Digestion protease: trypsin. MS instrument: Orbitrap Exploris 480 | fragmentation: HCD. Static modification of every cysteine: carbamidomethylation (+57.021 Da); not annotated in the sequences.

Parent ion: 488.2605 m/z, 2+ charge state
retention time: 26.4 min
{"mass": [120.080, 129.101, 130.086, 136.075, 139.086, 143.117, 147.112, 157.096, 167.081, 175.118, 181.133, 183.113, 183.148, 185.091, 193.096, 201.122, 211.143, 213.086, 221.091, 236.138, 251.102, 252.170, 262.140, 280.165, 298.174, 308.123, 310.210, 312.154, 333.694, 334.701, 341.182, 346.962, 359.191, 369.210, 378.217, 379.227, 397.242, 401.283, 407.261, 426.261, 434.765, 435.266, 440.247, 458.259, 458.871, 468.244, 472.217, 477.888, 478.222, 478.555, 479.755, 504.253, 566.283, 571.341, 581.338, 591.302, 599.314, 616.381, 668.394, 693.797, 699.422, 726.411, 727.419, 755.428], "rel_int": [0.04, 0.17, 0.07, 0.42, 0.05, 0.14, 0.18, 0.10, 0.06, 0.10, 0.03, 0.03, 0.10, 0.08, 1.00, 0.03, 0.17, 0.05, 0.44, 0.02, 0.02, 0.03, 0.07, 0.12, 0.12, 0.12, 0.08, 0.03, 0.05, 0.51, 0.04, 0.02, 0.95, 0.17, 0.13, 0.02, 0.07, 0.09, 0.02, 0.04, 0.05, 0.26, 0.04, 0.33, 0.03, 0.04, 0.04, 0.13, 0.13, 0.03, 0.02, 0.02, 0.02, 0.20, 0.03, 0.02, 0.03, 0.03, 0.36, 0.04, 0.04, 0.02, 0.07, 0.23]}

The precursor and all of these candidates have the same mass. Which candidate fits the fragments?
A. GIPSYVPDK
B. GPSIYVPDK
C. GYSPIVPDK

C, that is, GYSPIVPDK.

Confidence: 99%
Assigned peaks: 193.10: a(2), 359.19: y(3), 334.70: y(6)^2+, 221.09: b(2), 136.08: Imm-Y, 668.39: y(6), 458.26: y(4), 755.43: y(7), 571.34: y(5), 147.11: y(1), 129.10: y(1)-H2O, 369.21: y(7)-H2O^2+, 211.14: internal-PI, 378.22: y(7)^2+, 298.17: internal-SPI, 308.12: b(3), 280.17: internal-SPI-H2O, 183.15: internal-PI-CO, 157.10: internal-SP-CO, 185.09: internal-SP, 310.21: internal-PIV, 130.09: y(1)-NH3, 397.24: internal-SPIV, 262.14: y(2), 167.08: internal-SP-H2O, 213.09: internal-PD, 341.18: y(3)-H2O, 440.25: y(4)-H2O, 599.31: b(6)-H2O, 312.15: internal-VPD, 251.10: internal-YS, 407.26: internal-PIVP